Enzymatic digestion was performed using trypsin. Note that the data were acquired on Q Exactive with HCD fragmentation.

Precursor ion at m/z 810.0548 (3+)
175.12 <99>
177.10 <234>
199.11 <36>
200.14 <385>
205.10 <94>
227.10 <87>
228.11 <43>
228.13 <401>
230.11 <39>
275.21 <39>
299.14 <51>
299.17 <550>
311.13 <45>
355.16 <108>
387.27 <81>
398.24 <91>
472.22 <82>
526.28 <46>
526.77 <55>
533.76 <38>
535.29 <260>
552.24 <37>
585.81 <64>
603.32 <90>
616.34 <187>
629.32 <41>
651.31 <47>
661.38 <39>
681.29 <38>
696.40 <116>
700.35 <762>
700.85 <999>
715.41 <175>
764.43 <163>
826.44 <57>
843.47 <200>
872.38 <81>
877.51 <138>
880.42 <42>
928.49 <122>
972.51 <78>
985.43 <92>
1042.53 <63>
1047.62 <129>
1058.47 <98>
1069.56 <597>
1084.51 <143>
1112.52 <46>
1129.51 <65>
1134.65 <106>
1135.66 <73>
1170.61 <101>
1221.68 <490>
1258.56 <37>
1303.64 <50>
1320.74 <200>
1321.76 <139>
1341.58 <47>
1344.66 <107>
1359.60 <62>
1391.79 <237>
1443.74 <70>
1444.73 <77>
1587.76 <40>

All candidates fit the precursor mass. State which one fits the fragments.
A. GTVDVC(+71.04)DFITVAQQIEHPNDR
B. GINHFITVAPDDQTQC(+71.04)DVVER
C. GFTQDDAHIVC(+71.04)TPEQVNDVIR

GFTQDDAHIVC(+71.04)TPEQVNDVIR (C). Matched fragment ions of the b and y series: 2 for A, 1 for B and 18 for C.

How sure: high
Ions assigned: 175.12 (y1+), 177.10 (a2+), 205.10 (b2+), 355.16 (internal PEQ), 387.27 (y3+), 526.28 (y9-H2O++), 526.77 (y9-NH3++), 533.76 (b10-H2O++), 535.29 (y9++), 585.81 (y10++), 616.34 (y5+), 715.41 (y6+), 826.44 (y7-NH3+), 843.47 (y7+), 972.51 (y8+), 985.43 (b9+), 1069.56 (y9+), 1084.51 (b10+), 1112.52 (y19++), 1170.61 (y10+), 1258.56 (b11+), 1341.58 (b12-H2O+), 1344.66 (y11+), 1359.60 (b12+), 1443.74 (y12+), 1444.73 (y12+ M+1)